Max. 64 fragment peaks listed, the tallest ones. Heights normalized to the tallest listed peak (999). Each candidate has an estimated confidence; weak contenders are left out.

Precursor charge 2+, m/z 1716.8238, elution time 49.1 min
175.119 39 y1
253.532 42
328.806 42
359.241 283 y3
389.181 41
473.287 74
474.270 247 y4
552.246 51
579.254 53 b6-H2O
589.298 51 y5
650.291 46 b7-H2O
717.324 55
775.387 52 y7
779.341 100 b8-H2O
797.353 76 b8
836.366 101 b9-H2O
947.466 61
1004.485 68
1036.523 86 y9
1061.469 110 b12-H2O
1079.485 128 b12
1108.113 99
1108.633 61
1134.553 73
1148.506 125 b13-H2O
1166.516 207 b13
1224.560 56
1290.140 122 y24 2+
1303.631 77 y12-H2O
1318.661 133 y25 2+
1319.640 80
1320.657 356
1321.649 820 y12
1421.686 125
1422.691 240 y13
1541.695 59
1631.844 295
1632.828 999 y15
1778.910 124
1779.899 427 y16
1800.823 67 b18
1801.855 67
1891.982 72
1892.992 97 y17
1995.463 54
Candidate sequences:
  GGTAYFAEGPGASPNYIFPLTPSTNFSVDN[+0.9840]LAR	very likely
Modified residues: deamidation on N30
Chemical formula: C156H226N38O50
Calculated monoisotopic mass: 3431.6310 Da
Explained intensity: 71%
Backbone bonds with an ion: 15 of 32
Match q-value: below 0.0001
Protein match: Periplasmic oligopeptide-binding protein (oppA, A0A0D8FXN5)
Position in protein: 56-88
Measured neutral mass: 3431.633 Da
Stretches of unproven order: G1-E8, P10-A12, P14-Y16, P19-L20, P22-T24, N25-F26, S27-V28, L31-A32

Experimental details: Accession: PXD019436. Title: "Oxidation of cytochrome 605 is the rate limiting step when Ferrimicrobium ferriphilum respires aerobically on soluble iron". The sample was taken from Ferrimicrobium acidiphilum DSM 19497. Sample conditions: strain: DSM 19497; material: cells. Protease: trypsin. MS instrument: Orbitrap Fusion | fragmentation: HCD.